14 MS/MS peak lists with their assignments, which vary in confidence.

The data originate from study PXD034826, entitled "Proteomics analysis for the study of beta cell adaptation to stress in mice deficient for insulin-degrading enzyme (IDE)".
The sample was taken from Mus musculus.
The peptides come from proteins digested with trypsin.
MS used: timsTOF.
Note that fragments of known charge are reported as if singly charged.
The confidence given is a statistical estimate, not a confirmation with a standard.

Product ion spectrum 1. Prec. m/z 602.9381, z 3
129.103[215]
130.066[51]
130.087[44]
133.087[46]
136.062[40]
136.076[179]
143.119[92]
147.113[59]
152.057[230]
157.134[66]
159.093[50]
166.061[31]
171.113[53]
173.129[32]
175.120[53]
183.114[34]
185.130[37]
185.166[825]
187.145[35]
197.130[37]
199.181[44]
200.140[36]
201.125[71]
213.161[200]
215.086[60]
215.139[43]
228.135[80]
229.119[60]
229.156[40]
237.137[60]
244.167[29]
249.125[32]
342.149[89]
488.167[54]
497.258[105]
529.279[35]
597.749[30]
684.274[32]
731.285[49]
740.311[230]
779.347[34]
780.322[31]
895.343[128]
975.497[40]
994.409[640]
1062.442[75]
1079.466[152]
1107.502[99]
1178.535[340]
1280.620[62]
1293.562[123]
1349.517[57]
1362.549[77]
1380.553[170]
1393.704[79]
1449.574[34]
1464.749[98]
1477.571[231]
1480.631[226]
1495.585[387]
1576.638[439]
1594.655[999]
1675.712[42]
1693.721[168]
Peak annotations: nothing assigned
Interpretation: no peptide assigned

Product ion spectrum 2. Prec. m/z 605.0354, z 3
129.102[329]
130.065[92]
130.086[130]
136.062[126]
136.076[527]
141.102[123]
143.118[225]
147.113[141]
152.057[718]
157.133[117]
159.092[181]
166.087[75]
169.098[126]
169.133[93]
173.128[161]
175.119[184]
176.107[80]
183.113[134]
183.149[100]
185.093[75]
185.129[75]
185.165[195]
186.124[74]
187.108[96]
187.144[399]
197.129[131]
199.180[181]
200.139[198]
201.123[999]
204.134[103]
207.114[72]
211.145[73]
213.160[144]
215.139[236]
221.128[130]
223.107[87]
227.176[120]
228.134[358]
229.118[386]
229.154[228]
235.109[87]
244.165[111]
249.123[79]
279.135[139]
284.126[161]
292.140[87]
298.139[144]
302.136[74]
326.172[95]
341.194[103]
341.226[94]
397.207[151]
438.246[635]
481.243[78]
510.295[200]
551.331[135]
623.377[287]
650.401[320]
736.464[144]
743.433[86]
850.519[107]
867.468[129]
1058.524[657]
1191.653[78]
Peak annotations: y1-H2O 129.102, y1-NH3 130.086, y1 147.113, a2 183.149, b2 211.145, y2 341.194, y3 438.246, b5 510.295, y4 551.331, b6 623.377, y5 650.401, b7 736.464, y7 850.519
Interpretation: IPAEVLILNSIVLPH[Carbamidomethyl]K
Conf.: 70%
Next best: other 30%

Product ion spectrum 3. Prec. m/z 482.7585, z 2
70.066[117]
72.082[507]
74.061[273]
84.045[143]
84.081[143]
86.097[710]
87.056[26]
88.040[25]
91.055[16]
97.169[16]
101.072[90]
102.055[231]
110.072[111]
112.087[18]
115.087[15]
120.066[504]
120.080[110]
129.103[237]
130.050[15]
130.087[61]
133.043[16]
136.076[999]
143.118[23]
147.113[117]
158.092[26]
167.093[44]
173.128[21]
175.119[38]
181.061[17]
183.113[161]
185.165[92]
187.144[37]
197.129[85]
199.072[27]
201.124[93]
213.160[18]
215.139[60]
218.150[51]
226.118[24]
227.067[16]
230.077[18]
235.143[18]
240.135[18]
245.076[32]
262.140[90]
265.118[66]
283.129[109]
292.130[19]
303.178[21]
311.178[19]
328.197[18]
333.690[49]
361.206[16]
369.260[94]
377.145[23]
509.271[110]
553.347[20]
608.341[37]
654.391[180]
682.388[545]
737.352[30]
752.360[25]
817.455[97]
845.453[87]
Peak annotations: immonium P 70.066, immonium V 72.082, immonium T 74.061, immonium E-H2O 84.045, immonium L/I 86.097, y1-H2O 102.055, immonium R-NH3 112.087, y1 120.066, immonium Y 136.076, a2 185.165, b2 213.160, y2-H2O 265.118, y2 283.129, b3 369.260, b5 553.347, a6 654.391, b6 682.388, y6 752.360, a7 817.455, b7 845.453
Interpretation: VLRPSEYT
Conf.: 90%
Next best: -
PTMs: none; Elemental formula: C43H69N11O14; Share of listed intensity explained: 68%; Bond coverage: 5 of 7; Source protein: Synaptotagmin-like protein 4 (Sytl4, Q9R0Q1); Organism: Mus musculus

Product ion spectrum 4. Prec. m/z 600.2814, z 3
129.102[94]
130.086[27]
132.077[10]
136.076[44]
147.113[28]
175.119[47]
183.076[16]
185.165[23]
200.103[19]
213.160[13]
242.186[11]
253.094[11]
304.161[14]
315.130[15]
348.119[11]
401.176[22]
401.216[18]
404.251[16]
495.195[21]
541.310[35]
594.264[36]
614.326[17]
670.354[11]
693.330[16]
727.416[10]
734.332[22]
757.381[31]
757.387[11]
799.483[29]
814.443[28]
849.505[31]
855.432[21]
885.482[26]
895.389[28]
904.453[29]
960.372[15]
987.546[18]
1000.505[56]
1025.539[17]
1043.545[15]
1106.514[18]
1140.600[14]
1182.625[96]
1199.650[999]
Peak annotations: y1-H2O 129.102, y1-NH3 130.086, y1 147.113, y2-H2O 242.186, y4 404.251, b4 495.195, y5 541.310, b5 594.264, y6 670.354, b6 693.330, y7 757.387, b8 895.389, y8 904.453, y10 1106.514
Interpretation: [Carbamidomethyl]-GQDHVVSDFSEHGSLK
Conf.: 25%
Next best: GQDH[Carbamidomethyl]VVSDFSEHGSLK 10%; other 65%

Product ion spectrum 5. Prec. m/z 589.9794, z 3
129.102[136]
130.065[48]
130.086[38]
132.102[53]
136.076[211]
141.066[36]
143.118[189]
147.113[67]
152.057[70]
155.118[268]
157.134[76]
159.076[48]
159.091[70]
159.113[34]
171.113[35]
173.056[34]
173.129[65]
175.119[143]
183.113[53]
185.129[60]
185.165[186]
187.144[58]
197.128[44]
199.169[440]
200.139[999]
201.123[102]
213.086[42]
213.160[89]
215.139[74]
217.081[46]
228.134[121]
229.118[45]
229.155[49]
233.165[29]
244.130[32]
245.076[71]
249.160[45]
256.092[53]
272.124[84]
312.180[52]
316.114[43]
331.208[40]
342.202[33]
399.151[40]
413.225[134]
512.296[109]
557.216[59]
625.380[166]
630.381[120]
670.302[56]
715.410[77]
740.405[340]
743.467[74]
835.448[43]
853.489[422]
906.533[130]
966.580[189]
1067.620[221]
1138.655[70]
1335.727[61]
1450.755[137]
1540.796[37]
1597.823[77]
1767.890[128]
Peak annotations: internal GT-H2O 141.066, internal IG-CO 143.118, internal GT 159.076, internal IG 171.113, internal VT-CO 173.129, y1 175.119, internal VT-H2O 183.113, internal IV-CO 185.165, internal TI-CO 187.144, internal TI-H2O 197.128, a2 200.139, internal VT 201.123, internal IV 213.160, internal TI 215.139, internal TD 217.081, b2 228.134, internal ID 229.118, internal DE 245.076, y2 312.180, internal DEA 316.114, internal IID 342.202, y3 413.225, y4 512.296, y5 625.380, y6 740.405, y7 853.489, y8 966.580, y9 1067.620, y10 1138.655, y14 1540.796
Interpretation: [Carbamidomethyl]-GIGTDEATIIDIVTHR
Conf.: 30%
Next best: GIGTD[Carbamidomethyl]EATIIDIVTHR 25%; GIGTDE[Carbamidomethyl]ATIIDIVTHR 15%; other 30%

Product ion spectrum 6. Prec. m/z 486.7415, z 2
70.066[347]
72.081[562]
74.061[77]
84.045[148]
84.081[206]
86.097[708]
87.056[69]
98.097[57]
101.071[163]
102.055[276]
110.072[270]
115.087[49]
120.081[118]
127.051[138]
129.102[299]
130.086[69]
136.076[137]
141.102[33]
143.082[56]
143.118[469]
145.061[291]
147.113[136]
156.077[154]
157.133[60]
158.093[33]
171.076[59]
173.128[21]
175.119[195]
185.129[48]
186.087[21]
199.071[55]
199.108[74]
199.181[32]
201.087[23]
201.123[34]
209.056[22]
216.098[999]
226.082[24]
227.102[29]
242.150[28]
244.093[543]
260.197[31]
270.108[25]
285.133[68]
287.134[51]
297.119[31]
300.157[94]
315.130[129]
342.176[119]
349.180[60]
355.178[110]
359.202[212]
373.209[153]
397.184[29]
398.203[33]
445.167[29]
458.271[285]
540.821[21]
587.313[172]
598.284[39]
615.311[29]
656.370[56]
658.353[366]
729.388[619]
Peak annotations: immonium P 70.066, immonium V 72.081, immonium E-H2O 84.045, immonium E 102.055, internal AA-CO 115.087, internal AA 143.082, a1 145.061, y1-NH3 158.093, y1 175.119, internal AE 201.087, a2 216.098, b2-H2O 226.082, b2 244.093, a3 287.134, b3-H2O 297.119, internal AEV 300.157, b3 315.130, y3-NH3 342.176, y3 359.202, y4 458.271, y5 587.313, y6 658.353, y7 729.388
Interpretation: [Carbamidomethyl]-DAAAEVPSR
Conf.: 35%
Next best: D[Carbamidomethyl]AAAEVPSR 25%; other 40%

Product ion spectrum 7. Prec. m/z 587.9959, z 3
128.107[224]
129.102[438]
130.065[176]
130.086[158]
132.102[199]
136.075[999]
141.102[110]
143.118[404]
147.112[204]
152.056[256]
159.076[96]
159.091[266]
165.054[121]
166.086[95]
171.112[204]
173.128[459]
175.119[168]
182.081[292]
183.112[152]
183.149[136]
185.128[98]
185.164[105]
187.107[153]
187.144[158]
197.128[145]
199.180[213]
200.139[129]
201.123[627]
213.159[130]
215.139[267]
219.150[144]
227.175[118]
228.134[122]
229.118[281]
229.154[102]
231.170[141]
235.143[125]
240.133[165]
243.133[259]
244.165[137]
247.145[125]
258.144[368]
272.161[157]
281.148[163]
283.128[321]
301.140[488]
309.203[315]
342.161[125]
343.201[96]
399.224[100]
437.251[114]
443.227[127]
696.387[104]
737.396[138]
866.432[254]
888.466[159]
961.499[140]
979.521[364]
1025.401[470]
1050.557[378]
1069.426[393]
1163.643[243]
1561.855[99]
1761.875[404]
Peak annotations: immonium Y 136.075, a2 173.128, y1 175.119, b2-H2O 183.112, b2 201.123, b3-H2O 240.133, b3 258.144, internal TGL 272.161, internal GLLD 399.224, y3 437.251, y5 737.396, y6 866.432, y7 979.521, y8 1050.557, y9 1163.643, y13 1561.855
Interpretation: VTGLLDLALEK[Carbamidomethyl]DYVR
Conf.: 40%
Next best: VTGLLDLALEKD[Carbamidomethyl]YVR 35%; other 25%

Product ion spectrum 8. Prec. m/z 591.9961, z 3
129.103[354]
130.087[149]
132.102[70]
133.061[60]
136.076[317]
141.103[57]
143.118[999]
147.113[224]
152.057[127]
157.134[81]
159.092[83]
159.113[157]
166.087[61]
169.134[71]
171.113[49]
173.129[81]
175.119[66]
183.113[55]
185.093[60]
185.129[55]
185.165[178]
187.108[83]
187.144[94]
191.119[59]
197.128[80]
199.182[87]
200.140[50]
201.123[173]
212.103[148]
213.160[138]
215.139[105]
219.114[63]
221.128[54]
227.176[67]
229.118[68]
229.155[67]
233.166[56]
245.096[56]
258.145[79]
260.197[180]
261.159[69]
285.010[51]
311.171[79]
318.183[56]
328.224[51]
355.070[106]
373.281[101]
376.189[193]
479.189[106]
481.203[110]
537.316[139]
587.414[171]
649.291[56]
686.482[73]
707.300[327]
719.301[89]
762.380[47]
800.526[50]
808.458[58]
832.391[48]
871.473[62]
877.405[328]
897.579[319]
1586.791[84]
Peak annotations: y1-H2O 129.103, y1-NH3 130.087, a1 143.118, y1 147.113, b1 171.113, y3++ 187.144, y2 260.197, internal PNV 311.171, internal TII 328.224, y3 373.281, internal PEHD 479.189, internal HDLD 481.203, y5 587.414, b5 649.291, y6 686.482, internal PEHDLD 707.300, b6 762.380, y7 800.526, b7 877.405, y8 897.579
Interpretation: [Carbamidomethyl]-IPEHDLDPNVTIILK
Conf.: 80%
Next best: IPEH[Carbamidomethyl]DLDPNVTIILK 5%; other 15%
Source protein: Ribosome-binding protein 1 (Rrbp1, Q99PL5); Organism: Mus musculus

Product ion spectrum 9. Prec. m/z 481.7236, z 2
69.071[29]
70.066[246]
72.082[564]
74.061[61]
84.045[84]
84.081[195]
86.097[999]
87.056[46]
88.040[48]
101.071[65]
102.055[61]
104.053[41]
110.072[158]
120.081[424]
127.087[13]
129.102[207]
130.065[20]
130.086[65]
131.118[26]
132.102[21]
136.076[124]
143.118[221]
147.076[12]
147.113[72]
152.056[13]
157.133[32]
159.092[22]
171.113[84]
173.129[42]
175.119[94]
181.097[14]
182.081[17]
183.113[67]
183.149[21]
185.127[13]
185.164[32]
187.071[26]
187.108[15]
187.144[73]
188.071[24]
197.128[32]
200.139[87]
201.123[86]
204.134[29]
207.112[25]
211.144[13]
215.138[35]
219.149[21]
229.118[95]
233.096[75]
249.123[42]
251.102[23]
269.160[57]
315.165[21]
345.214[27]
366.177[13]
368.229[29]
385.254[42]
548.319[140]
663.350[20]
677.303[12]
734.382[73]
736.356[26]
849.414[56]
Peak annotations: immonium V 72.082, immonium L/I 86.097, immonium N 87.056, immonium D 88.040, immonium M 104.053, immonium H 110.072, y1 132.102, immonium Y 136.076, a2 143.118, b2 171.113, internal AD 187.071, y2 269.160, y3-NH3 366.177, y5 677.303
Interpretation: VADYMNHL
Conf.: 25%
Next best: other 75%

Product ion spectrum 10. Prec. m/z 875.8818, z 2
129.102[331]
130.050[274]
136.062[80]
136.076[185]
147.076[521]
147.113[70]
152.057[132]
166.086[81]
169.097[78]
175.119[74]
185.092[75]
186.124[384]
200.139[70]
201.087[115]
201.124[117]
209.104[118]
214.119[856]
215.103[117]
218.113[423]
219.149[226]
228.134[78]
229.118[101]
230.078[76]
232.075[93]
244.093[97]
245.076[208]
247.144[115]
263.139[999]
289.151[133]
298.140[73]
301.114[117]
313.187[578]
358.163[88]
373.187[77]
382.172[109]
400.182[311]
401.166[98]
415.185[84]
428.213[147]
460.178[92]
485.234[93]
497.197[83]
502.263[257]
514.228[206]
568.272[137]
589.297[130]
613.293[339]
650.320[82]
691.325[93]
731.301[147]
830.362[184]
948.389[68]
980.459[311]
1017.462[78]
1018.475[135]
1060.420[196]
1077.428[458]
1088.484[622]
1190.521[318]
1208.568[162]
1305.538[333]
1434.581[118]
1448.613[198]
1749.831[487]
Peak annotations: y1-NH3 130.050, y1 147.076, y2-NH3 201.087, y2 218.113, b2 232.075, internal ELD 358.163, internal DEVA 415.185, y4-H2O 428.213, b8 948.389, b9 1077.428, b10 1190.521, b11 1305.538, b12 1434.581
Interpretation: C[Carbamidomethyl]AKPDDFNELDEVAQ
Conf.: 99%
Next best: -
PTMs: carbamidomethylation on C1; Elemental formula: C73H111N19O29S; Share of listed intensity explained: 23%; Bond coverage: 8 of 14; Source protein: Carboxypeptidase A2 (Cpa2, Q504N0); Organism: Mus musculus

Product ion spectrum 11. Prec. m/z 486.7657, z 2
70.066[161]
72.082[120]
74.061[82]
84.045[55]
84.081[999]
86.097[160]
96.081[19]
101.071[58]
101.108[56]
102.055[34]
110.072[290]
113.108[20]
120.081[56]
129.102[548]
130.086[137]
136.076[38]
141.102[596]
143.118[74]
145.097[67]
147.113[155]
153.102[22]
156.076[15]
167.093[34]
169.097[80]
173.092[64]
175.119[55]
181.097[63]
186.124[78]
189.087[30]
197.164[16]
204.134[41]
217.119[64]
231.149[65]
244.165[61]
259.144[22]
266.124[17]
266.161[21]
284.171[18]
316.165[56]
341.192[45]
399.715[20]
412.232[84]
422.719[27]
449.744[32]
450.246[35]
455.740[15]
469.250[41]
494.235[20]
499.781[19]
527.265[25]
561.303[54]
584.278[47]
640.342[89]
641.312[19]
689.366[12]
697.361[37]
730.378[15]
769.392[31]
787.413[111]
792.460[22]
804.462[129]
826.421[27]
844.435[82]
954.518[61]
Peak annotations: immonium K-NH3 84.081, immonium L/I 86.097, immonium K 101.108, immonium H 110.072, immonium F 120.081, y1-H2O 129.102, y1-NH3 130.086, y1 147.113, b1 186.124, internal AGH 266.124, y2-H2O 266.161, y2 284.171, b2-NH3 316.165, y3 341.192, y4 412.232, y5 527.265, b4 561.303, y6 640.342, b6 689.366, y7-H2O 769.392, y7 787.413, b7 826.421
Interpretation: [Carbamidomethyl]-KFLDAGHK
Conf.: 55%
Next best: K[Carbamidomethyl]FLDAGHK 15%; other 30%

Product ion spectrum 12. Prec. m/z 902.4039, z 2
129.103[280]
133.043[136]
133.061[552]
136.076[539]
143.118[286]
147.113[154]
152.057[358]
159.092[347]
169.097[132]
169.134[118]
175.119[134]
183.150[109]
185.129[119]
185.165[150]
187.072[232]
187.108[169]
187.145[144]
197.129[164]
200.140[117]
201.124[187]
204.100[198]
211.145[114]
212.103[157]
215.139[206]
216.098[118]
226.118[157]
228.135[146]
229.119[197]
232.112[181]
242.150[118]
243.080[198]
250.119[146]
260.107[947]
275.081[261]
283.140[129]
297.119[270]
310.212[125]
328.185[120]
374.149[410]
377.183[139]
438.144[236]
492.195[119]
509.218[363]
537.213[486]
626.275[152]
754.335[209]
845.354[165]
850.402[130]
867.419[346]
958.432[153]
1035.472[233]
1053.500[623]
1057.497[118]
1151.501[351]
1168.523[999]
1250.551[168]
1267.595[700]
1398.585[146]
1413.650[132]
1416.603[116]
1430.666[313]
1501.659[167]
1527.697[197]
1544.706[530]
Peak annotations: immonium C(cam) 133.043, y1 133.061, immonium Y 136.076, immonium W 159.092, internal IA 185.129, y2-NH3 187.072, internal TI-CO 187.145, internal TI-H2O 197.129, y2 204.100, internal TI 215.139, a2 232.112, internal IQ 242.150, b2 260.107, internal C[Carbamidomethyl]N 275.081, b3 374.149, internal NYV 377.183, internal C[Carbamidomethyl]NY 438.144, a4 509.218, b4 537.213, y6 626.275, y7 754.335, y8 867.419, y9 1053.500, y10-NH3 1151.501, y10 1168.523, y11 1267.595, b11-H2O 1398.585, y12 1430.666, y13 1544.706
Interpretation: VC[Carbamidomethyl]NYVDWIQDTIAAN plus a sodium ion in place of a proton (+21.982 Da), site not determined
Conf.: 90%
Next best: -

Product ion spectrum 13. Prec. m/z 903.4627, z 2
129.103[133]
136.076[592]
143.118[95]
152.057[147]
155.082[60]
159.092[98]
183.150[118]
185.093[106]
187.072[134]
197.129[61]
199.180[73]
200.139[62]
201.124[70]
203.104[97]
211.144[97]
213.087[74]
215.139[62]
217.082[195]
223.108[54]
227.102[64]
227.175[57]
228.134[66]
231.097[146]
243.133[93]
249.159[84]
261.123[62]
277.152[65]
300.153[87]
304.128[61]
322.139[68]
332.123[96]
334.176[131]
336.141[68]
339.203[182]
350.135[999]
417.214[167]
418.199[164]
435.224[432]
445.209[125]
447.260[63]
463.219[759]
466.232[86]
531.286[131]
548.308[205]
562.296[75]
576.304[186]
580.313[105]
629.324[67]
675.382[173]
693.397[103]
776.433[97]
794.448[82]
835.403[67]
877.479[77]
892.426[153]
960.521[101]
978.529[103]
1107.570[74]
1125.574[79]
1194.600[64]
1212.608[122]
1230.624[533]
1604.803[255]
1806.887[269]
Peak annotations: immonium Y 136.076, internal GP 155.082, internal IP-CO 183.150, internal PS 185.093, b2 187.072, internal LT-H2O 197.129, internal II-CO 199.180, internal SL 201.124, internal TT 203.104, internal IP 211.144, internal TE-H2O 213.087, internal LT 215.139, y2-H2O 217.082, internal II 227.175, internal TE 231.097, a3 322.139, b3-H2O 332.123, internal GYI 334.176, y3 336.141, internal PLQ 339.203, b3 350.135, a4 435.224, b4-H2O 445.209, internal GYII 447.260, b4 463.219, a5 548.308, b5 576.304, internal PLQGPS 580.313, y8 835.403, y9 892.426, y12-H2O 1212.608, y12 1230.624
Interpretation: EGYIIPLQGPSLTTTES
Conf.: 90%
Next best: -
PTMs: none; Elemental formula: C80H128N18O29; Share of listed intensity explained: 65%; Bond coverage: 7 of 16; Source protein: Lysosomal alpha-glucosidase (Gaa, P70699); Organism: Mus musculus

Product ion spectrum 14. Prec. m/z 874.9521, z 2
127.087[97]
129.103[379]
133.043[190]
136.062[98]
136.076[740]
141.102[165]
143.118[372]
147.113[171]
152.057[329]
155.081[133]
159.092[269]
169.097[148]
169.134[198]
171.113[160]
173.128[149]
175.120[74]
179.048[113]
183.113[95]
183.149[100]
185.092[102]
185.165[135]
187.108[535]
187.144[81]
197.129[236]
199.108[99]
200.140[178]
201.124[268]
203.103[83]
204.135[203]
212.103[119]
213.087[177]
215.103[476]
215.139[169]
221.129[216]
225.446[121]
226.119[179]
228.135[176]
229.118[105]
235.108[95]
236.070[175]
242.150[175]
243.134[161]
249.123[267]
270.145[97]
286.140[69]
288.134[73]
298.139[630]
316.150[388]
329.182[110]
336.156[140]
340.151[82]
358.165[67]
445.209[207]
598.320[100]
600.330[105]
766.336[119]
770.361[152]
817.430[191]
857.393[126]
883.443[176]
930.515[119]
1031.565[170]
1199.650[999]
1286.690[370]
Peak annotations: y1-H2O 129.103, y1 147.113, a2 187.108, b2 215.103, internal PAT 270.145, b3-H2O 298.139, b3 316.150, internal TFS 336.156, b4-H2O 445.209, y10++ 600.330, y6 817.430, y7 930.515, y8 1031.565, y10 1199.650, y11 1286.690
Interpretation: DVTFSPATIEEE[Carbamidomethyl]LIK
Conf.: 25%
Next best: DVTFSPATIE[Carbamidomethyl]EELIK 25%; DVTFSPATIEE[Carbamidomethyl]ELIK 25%; other 25%